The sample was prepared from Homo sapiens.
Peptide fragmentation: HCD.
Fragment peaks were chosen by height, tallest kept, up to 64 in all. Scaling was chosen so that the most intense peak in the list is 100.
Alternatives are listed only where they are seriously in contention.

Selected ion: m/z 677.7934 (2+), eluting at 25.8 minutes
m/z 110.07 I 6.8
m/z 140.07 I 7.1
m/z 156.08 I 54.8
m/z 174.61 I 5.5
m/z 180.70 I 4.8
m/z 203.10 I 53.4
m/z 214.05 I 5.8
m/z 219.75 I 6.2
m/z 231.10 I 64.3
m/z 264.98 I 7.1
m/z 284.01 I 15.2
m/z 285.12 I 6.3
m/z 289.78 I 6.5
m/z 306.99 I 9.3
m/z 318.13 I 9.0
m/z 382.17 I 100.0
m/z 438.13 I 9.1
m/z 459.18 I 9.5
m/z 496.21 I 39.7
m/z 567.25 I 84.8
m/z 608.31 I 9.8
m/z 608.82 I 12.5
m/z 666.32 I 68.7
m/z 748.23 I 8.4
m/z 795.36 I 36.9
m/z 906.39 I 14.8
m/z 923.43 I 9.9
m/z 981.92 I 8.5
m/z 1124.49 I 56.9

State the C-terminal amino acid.
That is histidine (H).

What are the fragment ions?
156.08 = y1, 285.12 = y2, 382.17 = y3, 496.21 = y4, 567.25 = y5, 666.32 = y6, 795.36 = y7, 923.43 = y8, 1124.49 = y10, 231.10 = b2, 318.13 = b3, 906.39 = y8-NH3, 203.10 = a2, 110.07 = imm. H

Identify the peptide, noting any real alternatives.
TESNQEVANPEH
Confidence: almost certain

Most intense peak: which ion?
That peak, m/z 382.17, is y3: the last 3 residues (PEH), charge 1+.

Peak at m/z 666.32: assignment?
The signal at m/z 666.32 is annotated y6: the last 6 residues (VANPEH), charge 1+.

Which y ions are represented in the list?
y1, y2, y3, y4, y5, y6, y7, y8 and y10.

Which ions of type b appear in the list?
b2 and b3.